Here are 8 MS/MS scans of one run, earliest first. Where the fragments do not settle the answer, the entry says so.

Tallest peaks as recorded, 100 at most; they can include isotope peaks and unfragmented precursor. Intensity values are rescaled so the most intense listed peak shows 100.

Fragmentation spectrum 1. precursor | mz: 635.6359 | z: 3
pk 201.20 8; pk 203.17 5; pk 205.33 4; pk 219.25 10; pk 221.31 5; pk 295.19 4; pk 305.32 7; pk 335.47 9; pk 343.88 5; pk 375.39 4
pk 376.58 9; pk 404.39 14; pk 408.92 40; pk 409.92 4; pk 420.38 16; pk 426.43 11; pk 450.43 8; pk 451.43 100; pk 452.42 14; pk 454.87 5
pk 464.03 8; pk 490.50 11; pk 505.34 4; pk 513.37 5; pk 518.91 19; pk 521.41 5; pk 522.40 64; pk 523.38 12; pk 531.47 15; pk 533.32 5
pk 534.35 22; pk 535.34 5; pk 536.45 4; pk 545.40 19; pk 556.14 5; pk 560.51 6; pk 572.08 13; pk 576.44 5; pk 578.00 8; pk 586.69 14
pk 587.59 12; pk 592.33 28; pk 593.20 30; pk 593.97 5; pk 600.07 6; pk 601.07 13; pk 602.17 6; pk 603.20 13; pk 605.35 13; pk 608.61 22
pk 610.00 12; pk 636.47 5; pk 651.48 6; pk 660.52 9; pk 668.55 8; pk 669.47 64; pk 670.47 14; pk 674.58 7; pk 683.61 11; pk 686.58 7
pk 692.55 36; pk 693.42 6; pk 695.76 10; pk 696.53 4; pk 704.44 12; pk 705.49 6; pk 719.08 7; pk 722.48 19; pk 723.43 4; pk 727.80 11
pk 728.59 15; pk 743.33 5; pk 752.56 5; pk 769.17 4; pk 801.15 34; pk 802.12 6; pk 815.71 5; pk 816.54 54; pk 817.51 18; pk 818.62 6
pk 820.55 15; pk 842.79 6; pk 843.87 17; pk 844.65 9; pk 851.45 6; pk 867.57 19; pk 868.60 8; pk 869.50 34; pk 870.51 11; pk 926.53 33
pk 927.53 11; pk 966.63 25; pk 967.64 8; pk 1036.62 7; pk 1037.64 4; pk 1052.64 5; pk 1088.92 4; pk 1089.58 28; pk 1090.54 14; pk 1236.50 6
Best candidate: [iTRAQ8plex]-DNSTM[Oxidation]GYMM[Dioxidation]AK[iTRAQ8plex]
ID confidence: likely, 65%
Competing matches: [iTRAQ8plex]-DNSTM[Oxidation]GYM[Dioxidation]MAK[iTRAQ8plex] (long shot, 25%)
Peak assignments (first sequence): y4^2 408.92 | b1 420.38 | b5-18^2 426.43 | y1 451.43 | y1 iso1 452.42 | b6^2 464.03 | y5^2 490.50 | y6^2 518.91 | y2 522.40 | y2 iso1 523.38 | b2 534.35 | b2 iso1 535.34 | b7^2 545.40 | y7^2 592.33 | y3-17 668.55 | b9-18^2 683.61 | y9^2 686.58 | b9^2 692.55 | b4-18 704.44 | b4 722.48 | b4 iso1 723.43 | b10^2 727.80 | y4 816.54 | y4 iso1 817.51 | b5-18 851.45 | b5 869.50 | b5 iso1 870.51 | b6 926.53 | b6 iso1 927.53 | y6 1036.62 | y6 iso1 1037.64 | b7 1089.58 | b7 iso1 1090.54

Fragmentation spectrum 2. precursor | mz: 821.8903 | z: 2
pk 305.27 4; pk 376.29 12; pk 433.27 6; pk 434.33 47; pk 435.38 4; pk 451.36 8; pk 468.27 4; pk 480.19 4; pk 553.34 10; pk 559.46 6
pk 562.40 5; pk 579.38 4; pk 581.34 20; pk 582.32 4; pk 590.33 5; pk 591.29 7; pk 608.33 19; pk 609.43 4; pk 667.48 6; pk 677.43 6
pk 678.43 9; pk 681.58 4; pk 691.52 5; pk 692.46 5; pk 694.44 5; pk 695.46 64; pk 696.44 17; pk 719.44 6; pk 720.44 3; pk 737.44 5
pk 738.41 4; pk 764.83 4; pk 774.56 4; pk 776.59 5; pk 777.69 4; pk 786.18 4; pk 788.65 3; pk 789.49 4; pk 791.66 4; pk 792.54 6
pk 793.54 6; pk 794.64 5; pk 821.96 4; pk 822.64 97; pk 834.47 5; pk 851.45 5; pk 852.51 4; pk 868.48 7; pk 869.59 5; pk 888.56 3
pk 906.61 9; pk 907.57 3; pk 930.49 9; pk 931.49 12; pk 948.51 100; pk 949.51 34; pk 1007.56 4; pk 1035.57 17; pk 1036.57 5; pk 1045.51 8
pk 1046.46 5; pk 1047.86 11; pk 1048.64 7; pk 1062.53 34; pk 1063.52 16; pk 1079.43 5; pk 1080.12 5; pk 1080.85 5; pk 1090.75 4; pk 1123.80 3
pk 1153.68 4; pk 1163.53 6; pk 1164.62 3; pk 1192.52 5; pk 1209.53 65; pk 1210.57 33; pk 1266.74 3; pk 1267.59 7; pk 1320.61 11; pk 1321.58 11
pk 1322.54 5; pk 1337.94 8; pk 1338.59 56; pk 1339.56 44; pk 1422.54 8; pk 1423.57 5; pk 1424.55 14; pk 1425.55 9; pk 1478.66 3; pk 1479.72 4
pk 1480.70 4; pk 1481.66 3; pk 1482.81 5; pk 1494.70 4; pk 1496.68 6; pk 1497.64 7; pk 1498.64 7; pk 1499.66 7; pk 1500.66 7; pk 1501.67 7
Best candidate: [iTRAQ8plex]-EFNPNEQSW[Dioxidation]R
ID confidence: very likely, 85%
Competing matches: none of these (long shot, 15%)
Bonds covered: 7 of 9
Peak assignments: y2-17 376.29 | b1 434.33 | b1 iso1 435.38 | y3 480.19 | a2 553.34 | b2 581.34 | b2 iso1 582.32 | y4-18 590.33 | y4-17 591.29 | y4 608.33 | y4 iso1 609.43 | a3 667.48 | b3-18 677.43 | b3-17 678.43 | b3 695.46 | b3 iso1 696.44 | y5-18 719.44 | y5 737.44 | b4-18 774.56 | b4 792.54 | y6-17 834.47 | y6 851.45 | b5-18 888.56 | b5 906.61 | b5 iso1 907.57 | y7-18 930.49 | y7-17 931.49 | y7 948.51 | y7 iso1 949.51 | a6 1007.56 | b6 1035.57 | b6 iso1 1036.57 | y8-17 1045.51 | y8-17 iso1 1046.46 | y8 1062.53 | y8 iso1 1063.52 | b7 1163.53 | b7 iso1 1164.62 | y9-17 1192.52 | y9 1209.53 | y9 iso1 1210.57

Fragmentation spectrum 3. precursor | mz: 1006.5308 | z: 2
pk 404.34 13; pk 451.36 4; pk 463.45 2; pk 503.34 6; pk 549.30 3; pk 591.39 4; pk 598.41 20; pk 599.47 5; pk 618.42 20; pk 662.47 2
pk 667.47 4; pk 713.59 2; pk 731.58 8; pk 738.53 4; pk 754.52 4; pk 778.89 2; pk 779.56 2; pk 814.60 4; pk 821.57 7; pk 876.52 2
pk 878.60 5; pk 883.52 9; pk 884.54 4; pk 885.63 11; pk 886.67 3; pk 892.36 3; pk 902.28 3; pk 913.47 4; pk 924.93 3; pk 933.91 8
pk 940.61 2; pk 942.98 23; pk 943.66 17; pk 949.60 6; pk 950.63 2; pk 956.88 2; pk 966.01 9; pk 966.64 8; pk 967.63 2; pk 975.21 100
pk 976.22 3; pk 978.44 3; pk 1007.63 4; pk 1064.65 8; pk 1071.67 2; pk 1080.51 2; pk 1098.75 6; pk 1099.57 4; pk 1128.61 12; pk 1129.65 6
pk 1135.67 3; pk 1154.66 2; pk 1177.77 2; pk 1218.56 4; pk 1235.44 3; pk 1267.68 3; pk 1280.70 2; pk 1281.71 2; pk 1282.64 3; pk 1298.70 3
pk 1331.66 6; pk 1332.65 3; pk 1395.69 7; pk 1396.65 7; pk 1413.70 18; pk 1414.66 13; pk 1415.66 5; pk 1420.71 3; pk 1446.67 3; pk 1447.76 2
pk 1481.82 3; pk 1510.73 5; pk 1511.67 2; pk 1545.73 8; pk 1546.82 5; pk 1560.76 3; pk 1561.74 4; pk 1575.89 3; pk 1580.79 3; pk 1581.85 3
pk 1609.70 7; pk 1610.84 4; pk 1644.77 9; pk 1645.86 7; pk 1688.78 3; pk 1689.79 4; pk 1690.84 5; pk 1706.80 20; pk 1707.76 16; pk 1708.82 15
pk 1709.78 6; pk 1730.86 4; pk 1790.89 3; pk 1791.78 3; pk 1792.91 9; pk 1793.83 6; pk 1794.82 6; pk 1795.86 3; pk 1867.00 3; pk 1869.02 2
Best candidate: [iTRAQ8plex]-GTQYETNSLDFK[iTRAQ8plex] selected as M+1
ID confidence: very likely, 90%
Bonds covered: 8 of 11
Peak assignments: y1 451.36 | b2 463.45 | b3 591.39 | y2 598.41 | y2 iso1 599.47 | y3 713.59 | b4 754.52 | b5 883.52 | b5 iso1 884.54 | y5 913.47 | b6-18 966.64 | b7-18 1080.51 | b7 1098.75 | b7 iso1 1099.57 | y7 1128.61 | y7 iso1 1129.65 | b9-18 1280.70 | b9-17 1281.71 | b9 1298.70 | b10-18 1395.69 | b10 1413.70 | b10 iso1 1414.66 | y9 1420.71 | b11 1560.76

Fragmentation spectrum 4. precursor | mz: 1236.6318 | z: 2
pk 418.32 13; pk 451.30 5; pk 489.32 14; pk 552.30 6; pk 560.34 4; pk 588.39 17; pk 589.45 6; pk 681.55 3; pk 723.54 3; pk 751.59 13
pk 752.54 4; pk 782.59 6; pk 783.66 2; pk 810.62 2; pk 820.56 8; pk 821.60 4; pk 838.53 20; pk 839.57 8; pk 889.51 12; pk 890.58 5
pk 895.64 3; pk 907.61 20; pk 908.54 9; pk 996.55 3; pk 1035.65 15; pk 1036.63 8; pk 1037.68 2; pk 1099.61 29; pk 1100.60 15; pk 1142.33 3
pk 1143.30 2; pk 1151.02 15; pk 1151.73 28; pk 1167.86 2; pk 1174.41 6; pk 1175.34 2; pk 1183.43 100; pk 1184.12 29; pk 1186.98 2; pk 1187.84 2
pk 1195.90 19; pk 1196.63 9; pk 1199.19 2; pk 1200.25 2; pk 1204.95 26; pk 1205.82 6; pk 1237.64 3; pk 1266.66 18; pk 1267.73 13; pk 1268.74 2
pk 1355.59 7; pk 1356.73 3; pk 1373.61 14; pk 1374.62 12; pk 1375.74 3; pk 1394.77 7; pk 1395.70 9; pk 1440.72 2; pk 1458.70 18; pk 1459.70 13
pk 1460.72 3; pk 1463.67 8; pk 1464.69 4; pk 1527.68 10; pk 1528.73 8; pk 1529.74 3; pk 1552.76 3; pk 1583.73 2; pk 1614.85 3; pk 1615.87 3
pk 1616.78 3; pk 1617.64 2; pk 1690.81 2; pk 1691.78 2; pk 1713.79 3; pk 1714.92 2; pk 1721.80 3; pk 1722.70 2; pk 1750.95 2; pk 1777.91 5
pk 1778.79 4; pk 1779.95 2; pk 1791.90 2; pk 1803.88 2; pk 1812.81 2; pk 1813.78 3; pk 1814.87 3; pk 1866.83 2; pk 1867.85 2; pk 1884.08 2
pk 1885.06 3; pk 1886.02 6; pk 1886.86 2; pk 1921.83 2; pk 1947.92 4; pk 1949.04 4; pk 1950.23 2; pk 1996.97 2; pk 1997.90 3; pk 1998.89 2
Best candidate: [iTRAQ8plex]-IAVYSC[Carbamidomethyl]P[Oxidation]FDGM[Oxidation]ITETK[iTRAQ8plex]
ID confidence: likely, 70%
Competing matches: none of these (long shot, 30%)
Peak assignments: b1 418.32 | y1 451.30 | b2 489.32 | y2 552.30 | a3 560.34 | b3 588.39 | b3 iso1 589.45 | a4 723.54 | b4 751.59 | b4 iso1 752.54 | y4 782.59 | y4 iso1 783.66 | a5 810.62 | b5-18 820.56 | b5-18 iso1 821.60 | b5 838.53 | b5 iso1 839.57 | y5 895.64 | y7 1099.61 | y7 iso1 1100.60 | y8-18 1196.63 | b9-18 1355.59 | b9-18 iso1 1356.73 | b9 1373.61 | b9 iso1 1374.62 | b12 1690.81 | b12 iso1 1691.78 | y12 1721.80 | y12 iso1 1722.70 | b13 1791.90 | y13-18 1866.83

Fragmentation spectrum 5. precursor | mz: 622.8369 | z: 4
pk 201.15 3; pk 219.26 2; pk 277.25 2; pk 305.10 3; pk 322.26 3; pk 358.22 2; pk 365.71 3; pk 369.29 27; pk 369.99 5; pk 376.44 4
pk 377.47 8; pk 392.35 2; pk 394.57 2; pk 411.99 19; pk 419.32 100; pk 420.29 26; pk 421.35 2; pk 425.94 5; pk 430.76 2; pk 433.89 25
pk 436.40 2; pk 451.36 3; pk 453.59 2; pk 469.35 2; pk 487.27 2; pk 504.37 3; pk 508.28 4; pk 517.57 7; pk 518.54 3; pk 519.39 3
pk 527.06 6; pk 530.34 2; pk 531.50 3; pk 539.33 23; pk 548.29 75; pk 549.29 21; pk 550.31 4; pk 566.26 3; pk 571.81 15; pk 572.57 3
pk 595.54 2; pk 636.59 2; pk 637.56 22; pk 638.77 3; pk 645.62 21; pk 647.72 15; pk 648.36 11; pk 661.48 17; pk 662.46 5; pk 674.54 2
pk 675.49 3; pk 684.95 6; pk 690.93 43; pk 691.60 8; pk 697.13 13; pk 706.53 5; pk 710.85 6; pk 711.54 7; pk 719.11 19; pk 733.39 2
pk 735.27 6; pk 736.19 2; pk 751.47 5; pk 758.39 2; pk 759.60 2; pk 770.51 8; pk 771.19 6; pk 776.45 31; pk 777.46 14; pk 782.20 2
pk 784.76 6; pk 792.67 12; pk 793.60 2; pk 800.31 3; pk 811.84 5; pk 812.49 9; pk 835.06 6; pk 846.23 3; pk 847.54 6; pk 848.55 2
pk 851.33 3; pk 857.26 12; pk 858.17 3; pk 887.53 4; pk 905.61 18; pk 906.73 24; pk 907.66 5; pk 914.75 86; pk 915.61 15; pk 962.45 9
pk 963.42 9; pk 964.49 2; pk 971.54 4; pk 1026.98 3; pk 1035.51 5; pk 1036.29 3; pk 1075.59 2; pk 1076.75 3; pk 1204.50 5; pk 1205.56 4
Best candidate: [iTRAQ8plex]-K[iTRAQ8plex]IP[Oxidation]NPDFFEDLEPFR
ID confidence: toss-up, 60%
Competing matches: [iTRAQ8plex]-K[iTRAQ8plex]IPNP[Oxidation]DFFEDLEPFR (long shot, 5%); none of these (long shot, 35%)
Peak assignments (first sequence): y2 322.26 | b1^2 369.29 | y3 419.32 | y3 iso1 420.29 | y4-18 530.34 | b4^2 539.33 | y4 548.29 | y4 iso1 549.29 | b6^2 645.62 | y5 661.48 | y5 iso1 662.46 | y11^2 706.53 | b7^2 719.11 | y6 776.45 | y6 iso1 777.46 | b8^2 792.67 | b9^2 857.26 | y7 or b10-18^2 905.61 | b10^2 914.75

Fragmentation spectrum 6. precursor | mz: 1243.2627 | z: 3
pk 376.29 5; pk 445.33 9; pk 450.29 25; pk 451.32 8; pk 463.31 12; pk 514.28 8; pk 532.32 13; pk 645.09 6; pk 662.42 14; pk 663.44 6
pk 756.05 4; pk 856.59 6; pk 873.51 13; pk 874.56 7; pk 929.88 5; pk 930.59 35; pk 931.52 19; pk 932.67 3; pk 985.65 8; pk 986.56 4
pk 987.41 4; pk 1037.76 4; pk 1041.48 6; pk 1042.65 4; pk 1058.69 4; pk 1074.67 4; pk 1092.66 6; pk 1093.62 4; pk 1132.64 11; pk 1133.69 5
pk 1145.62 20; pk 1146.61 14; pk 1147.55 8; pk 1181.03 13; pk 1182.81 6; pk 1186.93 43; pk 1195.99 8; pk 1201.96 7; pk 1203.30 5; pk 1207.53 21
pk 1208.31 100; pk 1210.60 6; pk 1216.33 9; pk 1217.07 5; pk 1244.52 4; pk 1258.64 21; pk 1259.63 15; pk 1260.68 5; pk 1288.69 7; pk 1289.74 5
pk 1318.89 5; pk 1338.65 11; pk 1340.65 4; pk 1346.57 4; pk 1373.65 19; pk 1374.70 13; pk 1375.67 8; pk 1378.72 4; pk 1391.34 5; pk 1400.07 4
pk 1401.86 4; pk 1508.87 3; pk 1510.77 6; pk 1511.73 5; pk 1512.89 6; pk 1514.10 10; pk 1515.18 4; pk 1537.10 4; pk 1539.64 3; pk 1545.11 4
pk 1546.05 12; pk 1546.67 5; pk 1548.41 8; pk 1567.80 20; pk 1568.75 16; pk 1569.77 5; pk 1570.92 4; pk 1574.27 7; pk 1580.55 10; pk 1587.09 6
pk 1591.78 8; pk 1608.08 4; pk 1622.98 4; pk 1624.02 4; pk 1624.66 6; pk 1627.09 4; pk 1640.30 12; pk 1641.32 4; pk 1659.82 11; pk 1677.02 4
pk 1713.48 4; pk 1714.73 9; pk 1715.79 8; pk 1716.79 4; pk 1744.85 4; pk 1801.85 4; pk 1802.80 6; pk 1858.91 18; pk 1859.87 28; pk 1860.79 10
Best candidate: [iTRAQ8plex]-ASC[Carbamidomethyl]P[Oxidation]NLEFVGLM[Oxidation]TIGSFGHDLSQGPNPDFQR
ID confidence: likely, 70%
Competing matches: none of these (long shot, 30%)
Peak assignments: b1 376.29 | b2-18 445.33 | y3 450.29 | y3 iso1 451.32 | b2 463.31 | y5 662.42 | y5 iso1 663.44 | y13^2 756.05 | y7 873.51 | y7 iso1 874.56 | y8 930.59 | y8 iso1 931.52 | y9 1058.69 | b7-18 1074.67 | b7 1092.66 | b7 iso1 1093.62 | y10 1145.62 | y10 iso1 1146.61 | y22-18^2 or y22-17^2 1186.93 | y22^2 1195.99 | y11 1258.64 | y11 iso1 1259.63 | y24^2 1318.89 | b9 1338.65 | y12 1373.65 | y12 iso1 1374.70 | b10-17 1378.72 | b11 1508.87 | y13 1510.77 | y13 iso1 1511.73 | y14 1567.80 | y14 iso1 1568.75 | y30^2 1677.02 | b29^2 1713.48 | y15 1714.73 | y15 iso1 1715.79 | y16 1801.85 | y17 1858.91

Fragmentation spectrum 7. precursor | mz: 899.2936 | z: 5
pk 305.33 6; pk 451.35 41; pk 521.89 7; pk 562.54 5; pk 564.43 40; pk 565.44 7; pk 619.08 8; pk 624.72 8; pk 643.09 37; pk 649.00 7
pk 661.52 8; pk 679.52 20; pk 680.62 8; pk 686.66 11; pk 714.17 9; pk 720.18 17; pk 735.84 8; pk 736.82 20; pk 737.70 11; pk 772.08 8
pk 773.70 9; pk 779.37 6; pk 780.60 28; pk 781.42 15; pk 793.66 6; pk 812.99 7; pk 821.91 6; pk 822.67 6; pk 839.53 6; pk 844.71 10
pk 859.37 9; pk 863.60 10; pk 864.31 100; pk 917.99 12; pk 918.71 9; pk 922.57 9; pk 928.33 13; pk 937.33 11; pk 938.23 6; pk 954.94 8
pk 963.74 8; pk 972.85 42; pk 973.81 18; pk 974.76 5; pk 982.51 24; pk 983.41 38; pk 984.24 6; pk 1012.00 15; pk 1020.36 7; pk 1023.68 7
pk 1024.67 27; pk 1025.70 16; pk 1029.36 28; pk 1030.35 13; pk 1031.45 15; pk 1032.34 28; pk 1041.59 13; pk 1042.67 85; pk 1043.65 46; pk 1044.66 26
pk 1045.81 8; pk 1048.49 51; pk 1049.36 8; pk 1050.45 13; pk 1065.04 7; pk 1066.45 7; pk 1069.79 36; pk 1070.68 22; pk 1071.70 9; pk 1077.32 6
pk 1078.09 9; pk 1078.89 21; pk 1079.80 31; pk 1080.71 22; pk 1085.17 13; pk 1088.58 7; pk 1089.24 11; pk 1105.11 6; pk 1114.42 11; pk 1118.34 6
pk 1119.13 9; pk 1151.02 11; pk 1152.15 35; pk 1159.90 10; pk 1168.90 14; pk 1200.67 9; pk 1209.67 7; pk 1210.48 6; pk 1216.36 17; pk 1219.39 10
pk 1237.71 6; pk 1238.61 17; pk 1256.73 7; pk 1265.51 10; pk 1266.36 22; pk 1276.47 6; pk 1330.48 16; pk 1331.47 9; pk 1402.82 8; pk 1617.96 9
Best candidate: [iTRAQ8plex]-GVYEK[iTRAQ8plex]VGEATETALTC[Carbamidomethyl]LVEK[iTRAQ8plex]MNVFDTELK[iTRAQ8plex] selected as M+1
ID confidence: likely, 65%
Competing matches: [iTRAQ8plex]-GVYEK[iTRAQ8plex]VGEATETALTC[Carbamidomethyl]LVEK[iTRAQ8plex]MN[Deamidated]VFDTELK[iTRAQ8plex] (long shot, 35%)
Peak assignments (first sequence): y1 451.35 | y2 564.43 | y2 iso1 565.44 | b6^2 643.09 | b8^2 735.84 | b10^2 821.91 | b12^2 937.33 | b13^2 972.85 | b14^2 1029.36 | b20^3 or y12^2 1031.45 | b15^2 1079.80 | b16^2 1159.90 | b17^2 1216.36 | b19^2 1330.48

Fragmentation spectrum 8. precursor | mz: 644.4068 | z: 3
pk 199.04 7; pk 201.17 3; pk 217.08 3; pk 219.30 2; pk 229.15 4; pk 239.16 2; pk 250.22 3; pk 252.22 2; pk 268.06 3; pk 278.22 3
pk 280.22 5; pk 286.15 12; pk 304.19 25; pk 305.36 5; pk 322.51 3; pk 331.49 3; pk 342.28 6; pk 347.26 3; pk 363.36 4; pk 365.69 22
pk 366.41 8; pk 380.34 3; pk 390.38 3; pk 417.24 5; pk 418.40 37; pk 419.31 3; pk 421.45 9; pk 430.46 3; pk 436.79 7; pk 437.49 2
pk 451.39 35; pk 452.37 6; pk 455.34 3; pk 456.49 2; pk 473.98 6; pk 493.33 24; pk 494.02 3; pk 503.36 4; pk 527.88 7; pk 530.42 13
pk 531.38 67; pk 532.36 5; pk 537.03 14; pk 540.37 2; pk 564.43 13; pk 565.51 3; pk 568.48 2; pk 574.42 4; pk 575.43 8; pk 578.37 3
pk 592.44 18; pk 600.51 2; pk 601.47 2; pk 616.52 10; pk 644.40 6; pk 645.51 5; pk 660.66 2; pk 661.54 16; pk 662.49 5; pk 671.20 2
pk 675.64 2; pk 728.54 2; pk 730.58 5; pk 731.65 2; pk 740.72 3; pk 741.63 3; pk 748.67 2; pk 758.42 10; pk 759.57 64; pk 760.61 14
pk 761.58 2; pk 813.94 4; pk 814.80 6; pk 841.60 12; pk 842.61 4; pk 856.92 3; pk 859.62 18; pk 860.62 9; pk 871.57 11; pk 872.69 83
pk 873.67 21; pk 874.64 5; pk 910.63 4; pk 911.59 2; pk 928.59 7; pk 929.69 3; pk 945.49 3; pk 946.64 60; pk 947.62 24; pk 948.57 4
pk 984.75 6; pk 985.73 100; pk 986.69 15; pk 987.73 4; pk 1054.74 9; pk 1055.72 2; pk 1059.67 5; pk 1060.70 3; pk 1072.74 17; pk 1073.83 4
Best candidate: [iTRAQ8plex]-IILDLISES[Dehydrated]PIK[iTRAQ8plex]
ID confidence: likely, 65%
Competing matches: [iTRAQ8plex]-IILDLISE[Dehydrated]SPIK[iTRAQ8plex] (long shot, 25%)
Peak assignments (first sequence): a1 390.38 | b1 418.40 | b1 iso1 419.31 | y1 451.39 | y1 iso1 452.37 | b6^2 493.33 | y7^2 530.42 | b2 531.38 | b2 iso1 532.36 | b7^2 537.03 | y2 564.43 | y2 iso1 565.51 | b8-18^2 592.44 | a3 616.52 | y3 661.54 | y3 iso1 662.49 | y4 730.58 | y4 iso1 731.65 | b4 759.57 | b4 iso1 760.61 | y5-18 841.60 | y5 859.62 | y5 iso1 860.62 | b5 872.69 | b5 iso1 873.67 | y6 946.64 | y6 iso1 947.62 | b6 985.73 | b6 iso1 986.69 | b7-18 1054.74 | b7-18 iso1 1055.72 | y7 1059.67 | y7 iso1 1060.70 | b7 1072.74 | b7 iso1 1073.83

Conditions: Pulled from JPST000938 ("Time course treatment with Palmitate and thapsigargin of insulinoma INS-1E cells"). Species sampled: Rattus rattus. The sample: material: INS-1E insulinoma cells; strain: INS-1E. Digestion of the proteins employed trypsin. Instrument: LTQ Orbitrap Velos; fragmentation: CID. MS2 resolution: low (0.5 m/z tolerance).